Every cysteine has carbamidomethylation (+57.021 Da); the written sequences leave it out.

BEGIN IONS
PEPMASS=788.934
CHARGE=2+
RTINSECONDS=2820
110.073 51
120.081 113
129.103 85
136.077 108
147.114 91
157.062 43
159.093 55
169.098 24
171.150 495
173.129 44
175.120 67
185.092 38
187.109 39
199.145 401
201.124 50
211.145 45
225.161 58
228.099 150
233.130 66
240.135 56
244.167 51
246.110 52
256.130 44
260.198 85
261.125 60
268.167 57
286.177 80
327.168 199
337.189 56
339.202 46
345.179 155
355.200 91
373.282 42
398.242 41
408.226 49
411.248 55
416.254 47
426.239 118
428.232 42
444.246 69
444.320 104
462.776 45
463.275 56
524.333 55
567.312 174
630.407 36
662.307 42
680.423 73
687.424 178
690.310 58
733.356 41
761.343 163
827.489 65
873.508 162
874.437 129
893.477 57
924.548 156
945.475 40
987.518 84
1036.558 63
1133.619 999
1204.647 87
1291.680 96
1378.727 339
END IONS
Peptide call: VVSSAPYWGWAIIK (99%)
PTMs: none | Chemical formula: C78H113N17O18 | Monoisotopic mass: 1575.8449 Da | From protein: Apolipoprotein F (APOF, Q13790) | Taxon: Homo sapiens | Precursor neutral mass: 1575.853 Da
Peak assignments: 147.114 y1+, 260.198 y2+, 373.282 y3+, 444.320 y4+, 630.407 y5+, 687.424 y6+, 873.508 y7+, 1036.558 y8+, 1133.619 y9+, 567.312 y9++, 1204.647 y10+, 1291.680 y11+, 1378.727 y12+, 199.145 b2+, 286.177 b3+, 444.246 b5+, 129.103 y1-H2O+, 268.167 b3-H2O+, 355.200 b4-H2O+, 426.239 b5-H2O+, 171.150 a2+, 416.254 a5+, 169.098 int(AP), 187.109 int(VS), 228.099 int(SSA-H2O), 233.130 int(PY-CO), 246.110 int(SSA), 256.130 int(SAP), 261.125 int(PY), 345.179 int(VSSA), 428.232 int(GWAI), 690.310 int(PYWGW), 761.343 int(PYWGWA), 136.077 imm. Y, 159.093 imm. W

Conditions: Species sampled: Homo sapiens. Precursors were fragmented using HCD.